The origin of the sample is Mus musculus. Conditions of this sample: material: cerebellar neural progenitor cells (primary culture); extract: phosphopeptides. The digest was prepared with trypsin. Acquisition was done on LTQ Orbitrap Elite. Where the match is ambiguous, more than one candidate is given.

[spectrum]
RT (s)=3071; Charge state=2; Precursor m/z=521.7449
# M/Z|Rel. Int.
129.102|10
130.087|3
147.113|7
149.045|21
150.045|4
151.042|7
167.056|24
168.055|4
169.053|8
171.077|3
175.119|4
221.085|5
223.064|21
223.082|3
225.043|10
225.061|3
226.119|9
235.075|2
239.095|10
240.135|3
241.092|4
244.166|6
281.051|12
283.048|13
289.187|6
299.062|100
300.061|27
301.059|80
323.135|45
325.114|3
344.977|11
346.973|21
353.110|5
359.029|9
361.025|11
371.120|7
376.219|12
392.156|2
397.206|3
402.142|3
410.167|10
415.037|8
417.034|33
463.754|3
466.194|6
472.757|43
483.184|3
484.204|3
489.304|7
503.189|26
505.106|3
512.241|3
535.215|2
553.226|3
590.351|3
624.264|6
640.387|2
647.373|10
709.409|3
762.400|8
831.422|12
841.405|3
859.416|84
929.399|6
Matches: {"IS(ph)DGTISAAK": 0.90}
Modifications: phosphorylation on S2
Molecular formula: C40H72N11O19P
Mass error: +0.9 ppm
Explained intensity: 15%
Bonds covered: 8 of 9
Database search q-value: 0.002
Protein: Formin-binding protein 1-like (Fnbp1l, Q8K012)
Location: 294-303
Taxon: Mus musculus
Specificity: one end was not made by the enzyme
Assigned peaks: y1-H2O 129.102, y1-NH3 130.087, y1 147.113, y3 289.187, y4 376.219, p-H3PO4++ 472.757, y5 489.304, y6 590.351, y7 647.373, y8 762.400, y9-H3PO4 831.422, y9 929.399